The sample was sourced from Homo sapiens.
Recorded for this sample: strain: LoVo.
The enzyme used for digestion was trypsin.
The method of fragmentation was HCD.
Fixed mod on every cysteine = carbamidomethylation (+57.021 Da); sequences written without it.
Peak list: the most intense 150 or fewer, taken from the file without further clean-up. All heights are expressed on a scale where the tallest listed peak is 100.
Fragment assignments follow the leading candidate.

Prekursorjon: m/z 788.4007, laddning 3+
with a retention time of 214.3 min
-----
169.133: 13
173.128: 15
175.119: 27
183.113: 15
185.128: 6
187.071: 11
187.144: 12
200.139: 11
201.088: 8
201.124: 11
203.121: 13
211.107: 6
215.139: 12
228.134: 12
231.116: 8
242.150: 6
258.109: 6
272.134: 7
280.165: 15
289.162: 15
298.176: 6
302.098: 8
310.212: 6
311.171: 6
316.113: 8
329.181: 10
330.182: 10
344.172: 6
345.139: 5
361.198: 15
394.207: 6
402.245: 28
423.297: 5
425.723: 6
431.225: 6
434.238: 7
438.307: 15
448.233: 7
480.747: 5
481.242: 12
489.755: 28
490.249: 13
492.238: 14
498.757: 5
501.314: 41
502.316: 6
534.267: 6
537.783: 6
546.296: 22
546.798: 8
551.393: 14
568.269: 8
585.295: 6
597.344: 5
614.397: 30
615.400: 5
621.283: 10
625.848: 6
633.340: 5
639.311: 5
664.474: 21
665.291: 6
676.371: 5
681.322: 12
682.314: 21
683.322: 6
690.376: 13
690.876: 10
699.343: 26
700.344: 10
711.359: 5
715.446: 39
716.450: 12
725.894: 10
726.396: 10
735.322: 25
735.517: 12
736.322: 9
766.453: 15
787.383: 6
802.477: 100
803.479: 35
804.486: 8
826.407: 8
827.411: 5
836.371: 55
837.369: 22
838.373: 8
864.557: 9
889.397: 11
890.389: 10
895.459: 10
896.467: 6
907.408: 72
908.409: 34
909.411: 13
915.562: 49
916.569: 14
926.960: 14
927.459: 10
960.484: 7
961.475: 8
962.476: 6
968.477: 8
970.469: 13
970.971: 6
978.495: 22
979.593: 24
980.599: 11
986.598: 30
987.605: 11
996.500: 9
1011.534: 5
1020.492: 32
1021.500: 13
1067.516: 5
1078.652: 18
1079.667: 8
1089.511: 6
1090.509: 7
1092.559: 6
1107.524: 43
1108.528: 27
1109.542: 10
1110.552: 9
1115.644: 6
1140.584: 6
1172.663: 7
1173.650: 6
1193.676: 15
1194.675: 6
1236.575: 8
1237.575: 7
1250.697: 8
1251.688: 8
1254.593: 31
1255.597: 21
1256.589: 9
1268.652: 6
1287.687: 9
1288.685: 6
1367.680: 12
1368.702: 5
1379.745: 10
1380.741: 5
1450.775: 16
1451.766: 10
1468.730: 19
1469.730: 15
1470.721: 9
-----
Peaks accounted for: y1 +R at 175.119; y2 +W at 361.198; y3 +M at 492.238; y4 +E at 621.283; y5 +N at 735.322; y6 +T at 836.371; y7 +A at 907.408; y8 +L at 1020.492; y9 +S at 1107.524; y10 +F at 1254.593; y11 +I at 1367.680; y12 +T at 1468.730; b5 at 585.295; b6 +N at 699.343; b8 +PV at 895.459; b8(2+) at 448.233; b9 +T at 996.500; b9(2+) at 498.757; y2-NH3 at 344.172; y7-H2O at 889.397; y7-NH3 at 890.389; y9-H2O at 1089.511; y9-NH3 at 1090.509; y10-H2O at 1236.575; b5-NH3 at 568.269; b6-NH3 at 682.314; b9-H2O at 978.495; b9-H2O(2+) at 489.755; b9-NH3(2+) at 490.249; b10-NH3 at 1092.559; b10-H2O(2+) at 546.296; PVT-H2O internal at 280.165; PVT internal at 298.176; NPV internal at 311.171; TNE internal at 345.139; b10-H2O(2+) M+1 at 546.798; b6-NH3 M+1 at 683.322; b6 M+1 at 700.344; y5 M+1 at 736.322; y6 M+1 at 837.369; y6 M+2 at 838.373; b8 M+1 at 896.467; y7 M+1 at 908.409; y7 M+2 at 909.411; y8 M+1 at 1021.500; y9 M+1 at 1108.528; y10-H2O M+1 at 1237.575; y10 M+1 at 1255.597; y10 M+2 at 1256.589; y12 M+1 at 1469.730; y12 M+2 at 1470.721
Leading candidate: [Carbamyl]-QVEGKNPVTIFSLATNEMWR (good); or QVEGK[Carbamyl]NPVTIFSLATNEMWR (speculative)
Same sequence; the site is what is uncertain.
Modifications: carbamylation on the N-terminus
Monoisotopic mass: 2362.1740 Da
Error: +2.7 ppm
Backbone bonds with an ion: 14 of 19
Protein: Single-stranded DNA-binding protein, mitochondrial (SSBP1, Q04837)